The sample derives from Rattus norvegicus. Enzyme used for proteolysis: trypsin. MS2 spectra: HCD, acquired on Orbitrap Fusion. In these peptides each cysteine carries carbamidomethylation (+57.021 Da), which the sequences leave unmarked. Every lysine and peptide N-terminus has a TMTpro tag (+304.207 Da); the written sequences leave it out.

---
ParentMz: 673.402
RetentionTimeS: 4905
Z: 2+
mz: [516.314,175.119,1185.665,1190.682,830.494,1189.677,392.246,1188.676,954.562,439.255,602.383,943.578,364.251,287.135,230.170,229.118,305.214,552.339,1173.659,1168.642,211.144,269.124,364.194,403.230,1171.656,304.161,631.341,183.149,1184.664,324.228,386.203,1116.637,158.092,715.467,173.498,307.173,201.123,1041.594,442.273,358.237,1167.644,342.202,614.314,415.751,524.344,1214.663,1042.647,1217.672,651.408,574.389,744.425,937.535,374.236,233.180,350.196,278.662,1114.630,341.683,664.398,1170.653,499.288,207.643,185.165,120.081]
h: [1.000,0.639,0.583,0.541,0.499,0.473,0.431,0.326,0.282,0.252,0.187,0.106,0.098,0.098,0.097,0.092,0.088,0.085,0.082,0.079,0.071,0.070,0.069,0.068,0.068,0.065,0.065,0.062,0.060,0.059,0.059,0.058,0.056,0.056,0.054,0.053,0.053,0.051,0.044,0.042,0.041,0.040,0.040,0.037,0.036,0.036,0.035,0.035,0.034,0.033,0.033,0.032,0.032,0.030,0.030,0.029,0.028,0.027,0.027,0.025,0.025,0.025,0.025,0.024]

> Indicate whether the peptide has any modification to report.
Modifications to report: none.

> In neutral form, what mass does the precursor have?
The expression (m/z − 1.00728) × 2 evaluates to 1344.789 Da.

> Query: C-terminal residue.
R = arginine.

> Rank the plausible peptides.
  SPLLDIVER (secure)

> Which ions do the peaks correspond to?
175.119 = y1 | 304.161 = y2 | 403.230 = y3 | 516.314 = y4 | 631.341 = y5 | 744.425 = y6 | 954.562 = y8 | 392.246 = b1 | 602.383 = b3 | 715.467 = b4 | 830.494 = b5 | 943.578 = b6 | 1042.647 = b7 | 158.092 = y1-NH3 | 287.135 = y2-NH3 | 386.203 = y3-NH3 | 499.288 = y4-NH3 | 614.314 = y5-NH3 | 307.173 = y5-H2O++ | 937.535 = y8-NH3 | 364.251 = a1 | 574.389 = a3 | 664.398 = precursor-H2O++ | 183.149 = int. PL-CO | 201.123 = int. LD-CO | 211.144 = int. PL | 229.118 = int. LD | 324.228 = int. PLL | 342.202 = int. LLD | 439.255 = int. PLLD | 552.339 = int. PLLDI | 651.408 = int. PLLDIV | 305.214 = tag ion

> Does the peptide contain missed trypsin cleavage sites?
None present.

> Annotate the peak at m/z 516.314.
The peak at m/z 516.314 comes from y4, that is, the last 4 residues (IVER), charge 1+.